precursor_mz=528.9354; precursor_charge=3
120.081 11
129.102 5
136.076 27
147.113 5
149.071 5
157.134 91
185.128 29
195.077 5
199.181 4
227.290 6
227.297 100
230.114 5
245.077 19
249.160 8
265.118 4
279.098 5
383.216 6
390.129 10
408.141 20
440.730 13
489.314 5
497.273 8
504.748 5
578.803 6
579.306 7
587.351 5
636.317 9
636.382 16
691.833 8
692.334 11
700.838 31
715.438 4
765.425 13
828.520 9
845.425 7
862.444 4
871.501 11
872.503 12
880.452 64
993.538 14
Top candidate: AIEDYIN[+0.9840]EFSVRK (secure)
Formula: C71H109N17O24 | Monoisotopic mass: 1583.7831 Da | Protein: Complement component C9 (C9, P02748) | Location: 497-509 | Residues the ladder does not order: A1-I2, S10-R12
Fragment ions: {"a2": 157.134, "y7": 880.452, "y11++": 700.838, "b2": 185.128, "imm Y": 136.076, "internal EDY": 408.141, "internal ED": 245.077, "y5": 636.382, "y8": 993.538, "y6": 765.425, "y7++": 440.730, "y11-H2O++ M+1": 692.334, "imm F": 120.081, "internal EDY-H2O": 390.129, "y10++": 636.317, "y8++": 497.273, "y11-H2O++": 691.833, "y9++ M+1": 579.306, "y6++": 383.216, "y9++": 578.803, "internal DY": 279.098, "y1": 147.113, "y1-H2O": 129.102, "y4": 489.314, "y7-H2O": 862.444}

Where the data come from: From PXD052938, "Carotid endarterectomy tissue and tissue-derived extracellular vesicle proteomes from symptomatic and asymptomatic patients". This sample is of Homo sapiens origin. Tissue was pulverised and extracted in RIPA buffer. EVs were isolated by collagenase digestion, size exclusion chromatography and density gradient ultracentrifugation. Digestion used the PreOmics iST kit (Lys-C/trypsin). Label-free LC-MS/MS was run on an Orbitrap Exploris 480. Protein digestion was performed with trypsin. Spectra were recorded on Orbitrap Exploris 480 using HCD fragmentation.